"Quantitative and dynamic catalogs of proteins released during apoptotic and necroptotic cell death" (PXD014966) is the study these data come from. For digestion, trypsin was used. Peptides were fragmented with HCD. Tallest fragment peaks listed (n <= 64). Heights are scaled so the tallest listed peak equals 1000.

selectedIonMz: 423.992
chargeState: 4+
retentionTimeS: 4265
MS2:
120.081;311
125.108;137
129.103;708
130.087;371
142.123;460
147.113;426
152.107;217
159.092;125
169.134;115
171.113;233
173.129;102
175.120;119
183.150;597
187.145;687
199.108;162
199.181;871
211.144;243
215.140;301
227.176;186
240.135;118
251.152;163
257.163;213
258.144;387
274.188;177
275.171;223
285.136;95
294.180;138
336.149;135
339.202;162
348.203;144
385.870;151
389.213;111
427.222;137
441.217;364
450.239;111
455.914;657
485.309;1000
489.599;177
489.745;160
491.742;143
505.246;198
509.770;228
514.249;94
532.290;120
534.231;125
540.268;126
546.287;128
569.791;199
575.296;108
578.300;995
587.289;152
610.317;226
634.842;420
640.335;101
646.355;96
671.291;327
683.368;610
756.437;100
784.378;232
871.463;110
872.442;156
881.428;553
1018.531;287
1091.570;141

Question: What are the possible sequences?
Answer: ILTPLHFDRDPLQK
Chance of being right: 99%

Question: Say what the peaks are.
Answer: y1 at 147.113, y2 at 275.171, y4 at 485.309, y6 at 756.437, y7 at 871.463, y8 at 1018.531, y8++ at 509.770, y9++ at 578.300, y9+++ at 385.870, y10++ at 634.842, y11++ at 683.368, y11+++ at 455.914, y12+++ at 489.599, b2 at 227.176, y1-H2O at 129.103, y1-NH3 at 130.087, y2-H2O at 257.163, y2-NH3 at 258.144, y9-NH3++ at 569.791, a2 at 199.181, internal TP-CO at 171.113, internal PL-CO at 183.150, internal LT-CO at 187.145, internal TP at 199.108, internal PL at 211.144, internal LT at 215.140, internal LH at 251.152, internal HF at 285.136, internal PLQ at 339.202, internal PLH at 348.203, internal FDRD at 534.231, imm(F) at 120.081

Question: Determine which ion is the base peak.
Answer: Identity of m/z 485.309: y4 - the last 4 residues (PLQK), charge 1+.

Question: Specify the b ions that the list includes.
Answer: b2.

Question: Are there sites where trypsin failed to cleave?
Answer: No cut occurred after R9, so the count is 1.

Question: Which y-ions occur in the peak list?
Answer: y1, y2, y4, y6, y7, y8, y9, y10, y11 and y12.